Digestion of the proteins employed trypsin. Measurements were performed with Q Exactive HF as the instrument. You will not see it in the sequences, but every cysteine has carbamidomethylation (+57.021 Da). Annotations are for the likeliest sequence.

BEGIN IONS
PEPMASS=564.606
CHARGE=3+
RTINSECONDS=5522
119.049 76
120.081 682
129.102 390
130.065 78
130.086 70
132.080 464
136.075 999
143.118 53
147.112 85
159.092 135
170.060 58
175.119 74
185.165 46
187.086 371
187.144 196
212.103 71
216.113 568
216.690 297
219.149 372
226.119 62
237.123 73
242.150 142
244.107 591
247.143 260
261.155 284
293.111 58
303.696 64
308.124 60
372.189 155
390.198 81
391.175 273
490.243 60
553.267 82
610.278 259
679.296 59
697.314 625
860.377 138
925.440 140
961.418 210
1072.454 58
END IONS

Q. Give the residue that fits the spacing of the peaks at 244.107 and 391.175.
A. The spacing of 147.068 matches phenylalanine (F), whose residue mass is 147.068.

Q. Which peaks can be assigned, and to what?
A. y1 +K (147.112) | y2 +N (261.155) | y3 +E (390.198) | y5 +GY (610.278) | y6 +S (697.314) | y7 +Y (860.377) | y8 +T (961.418) | b2 +GW (244.107) | b3 +F (391.175) | b4 +V (490.243) | y1-H2O (129.102) | y1-NH3 (130.086) | y3-H2O (372.189) | y3-NH3(2+) (187.086) | y6-H2O (679.296) | y9-NH3 (1072.454) | a2 (216.113) | internal FV-CO (219.149) | internal LQ (242.150) | internal FV (247.143) | internal YE (293.111) | internal YSG (308.124) | imm(F) (120.081) | imm(Y) (136.075) | imm(W) (159.092)

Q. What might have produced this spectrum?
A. GWFVLQTYSGYENK - almost certain, 99%

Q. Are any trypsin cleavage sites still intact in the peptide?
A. Missed cleavages: none.